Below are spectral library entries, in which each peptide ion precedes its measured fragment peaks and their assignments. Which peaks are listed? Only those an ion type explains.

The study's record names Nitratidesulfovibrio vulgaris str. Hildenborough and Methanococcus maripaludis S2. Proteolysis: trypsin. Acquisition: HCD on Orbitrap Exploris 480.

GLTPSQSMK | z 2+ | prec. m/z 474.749
101.072 10 imm Q
104.053 5 imm M
129.103 56 y(1)-H2O+
130.087 13 y(1)-NH3+
143.118 52 a(2)+
147.113 34 y(1)+
171.114 36 b(2)+
272.162 14 b(3)+
339.169 43 y(6)++
365.186 8 y(3)+
380.689 24 y(7)-H2O++
389.693 12 y(7)++
400.186 7 internal PSQS
465.743 18 parent-H2O++
493.251 7 y(4)+
580.279 24 y(5)+
659.323 7 y(6)-H2O+
677.332 100 y(6)+
778.380 30 y(7)+
ID confidence: 99%